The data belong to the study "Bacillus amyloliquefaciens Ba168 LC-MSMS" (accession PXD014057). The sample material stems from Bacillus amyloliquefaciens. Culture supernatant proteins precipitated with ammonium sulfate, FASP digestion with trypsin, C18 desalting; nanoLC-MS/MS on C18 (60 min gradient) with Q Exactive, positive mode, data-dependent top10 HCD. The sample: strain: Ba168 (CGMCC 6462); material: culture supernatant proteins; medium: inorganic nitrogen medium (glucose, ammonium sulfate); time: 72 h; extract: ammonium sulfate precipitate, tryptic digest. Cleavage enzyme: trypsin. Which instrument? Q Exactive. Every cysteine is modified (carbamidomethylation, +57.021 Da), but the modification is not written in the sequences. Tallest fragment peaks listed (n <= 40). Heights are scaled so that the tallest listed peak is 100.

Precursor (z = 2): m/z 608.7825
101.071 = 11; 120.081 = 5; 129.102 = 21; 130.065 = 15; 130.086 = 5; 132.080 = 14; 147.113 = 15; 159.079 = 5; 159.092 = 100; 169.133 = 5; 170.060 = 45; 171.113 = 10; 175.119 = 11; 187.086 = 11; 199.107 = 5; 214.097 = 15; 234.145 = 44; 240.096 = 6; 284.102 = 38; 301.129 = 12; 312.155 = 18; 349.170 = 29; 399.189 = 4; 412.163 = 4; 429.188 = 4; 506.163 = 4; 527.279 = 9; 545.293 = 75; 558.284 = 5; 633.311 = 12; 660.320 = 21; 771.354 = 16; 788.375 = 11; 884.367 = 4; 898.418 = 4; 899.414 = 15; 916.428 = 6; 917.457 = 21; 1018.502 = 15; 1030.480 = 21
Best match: WNQQDPVDSK
Match probability: 99%
Elemental formula: C52H77N15O19
Monoisotopic mass: 1215.5520 Da
Bonds covered: 8 of 9
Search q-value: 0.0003
Source protein: Endonuclease (PV946_17900, A0AAP3YI33)
Position in protein: 250-259
Measured neutral mass: 1215.550 Da
Order taken from the database: P6-V7
Assignments:
immonium W	159.092
y5	545.293
y2	234.145
b2-NH3	284.102
y3	349.170
y6	660.320
y9	1030.480
y1-H2O	129.102
internal DPV	312.155
y7-NH3	771.354
y8-NH3	899.414
y1	147.113
b2	301.129
immonium Q	101.071
y7	788.375
y5-H2O	527.279
y8	916.428
y1-NH3	130.086
b3	429.188
y8-H2O	898.418
b3-NH3	412.163
internal PVDS	399.189